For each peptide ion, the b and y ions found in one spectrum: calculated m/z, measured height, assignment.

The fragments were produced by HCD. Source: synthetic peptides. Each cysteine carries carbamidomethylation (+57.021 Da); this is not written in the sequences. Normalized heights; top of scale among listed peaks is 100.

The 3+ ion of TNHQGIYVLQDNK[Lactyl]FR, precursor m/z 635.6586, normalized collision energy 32
175.119; 21% "y1"
216.098; 5% "b2"
261.655; 1% "y3++"
269.622; 1% "b5++"
318.677; 1% "y4++"
322.187; 16% "y2"
326.164; 3% "b6++"
353.157; 7% "b3"
407.696; 7% "b7++"
440.220; 5% "y6++"
457.230; 5% "b8++"
481.215; 11% "b4"
496.762; 2% "y7++"
522.303; 9% "y3"
538.237; 12% "b5"
546.296; 1% "y8++"
627.828; 1% "y9++"
636.346; 100% "y4"
651.321; 28% "b6"
751.373; 54% "y5"
792.394; 1% "b13++"
814.384; 44% "b7"
879.432; 59% "y6"
913.453; 29% "b8"
992.516; 32% "y7"
1026.537; 4% "b9"
1091.584; 4% "y8"
1254.648; 1% "y9"
1383.665; 1% "b12"

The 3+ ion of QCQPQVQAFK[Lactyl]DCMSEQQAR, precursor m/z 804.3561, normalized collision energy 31
175.119; 100% "y1"
246.156; 21% "y2"
289.096; 2% "b2"
374.215; 17% "y3"
502.273; 17% "y4"
631.316; 17% "y5"
718.348; 56% "y6"
771.837; 6% "y12++"
849.388; 17% "y7"
940.431; 3% "b8"
997.957; 2% "y16++"

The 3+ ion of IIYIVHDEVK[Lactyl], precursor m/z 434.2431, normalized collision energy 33
110.071; 36% "y1++"
227.175; 19% "b2"
350.169; 40% "y5++"
390.239; 7% "b3"
399.703; 18% "y6++"
447.245; 24% "y3"
456.245; 9% "y7++"
537.777; 14% "y8++"
562.272; 51% "y4"
699.331; 90% "y5"
798.399; 100% "y6"
911.483; 31% "y7"
1074.547; 6% "y8"

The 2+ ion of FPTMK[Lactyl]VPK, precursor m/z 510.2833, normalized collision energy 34
147.113; 66% "y1"
244.166; 100% "y2"
245.128; 23% "b2"
343.234; 11% "y3"
436.749; 83% "y7++"
543.350; 11% "y4"
674.391; 44% "y5"
775.438; 80% "y6"
872.491; 24% "y7"

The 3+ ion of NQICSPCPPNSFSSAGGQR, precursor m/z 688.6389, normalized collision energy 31
175.119; 67% "y1"
243.109; 45% "b2"
288.148; 10% "y6++"
303.178; 2% "y2"
356.193; 16% "b3"
360.199; 1% "y3"
405.199; 2% "y8++"
417.220; 13% "y4"
448.715; 3% "y9++"
488.258; 13% "y5"
516.224; 14% "b4"
554.263; 8% "y11++"
575.290; 23% "y6"
602.789; 100% "y12++"
662.322; 16% "y7"
700.308; 3% "b6"
809.390; 9% "y8"
860.339; 11% "b7"
896.422; 7% "y9"
911.404; 9% "y17++"
975.433; 1% "y18++"
1010.465; 8% "y10"
1054.444; 1% "b9"
1107.518; 23% "y11"
1204.571; 5% "y12"

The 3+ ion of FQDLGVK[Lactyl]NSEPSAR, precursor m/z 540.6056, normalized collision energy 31
175.119; 34% "y1"
215.624; 11% "y4++"
276.134; 19% "b2"
323.661; 6% "y6++"
333.188; 8% "y3"
391.161; 18% "b3"
430.241; 100% "y4"
430.729; 5% "b7++"
480.741; 4% "y8++"
531.267; 31% "b9++"
559.283; 26% "y5"
561.267; 8% "b5"
646.315; 24% "y6"
660.335; 18% "b6"
723.349; 6% "b13++"
760.358; 31% "y7"
860.451; 3% "b7"
960.474; 2% "y8"
974.494; 1% "b8"
1059.543; 1% "y9"
1116.564; 1% "y10"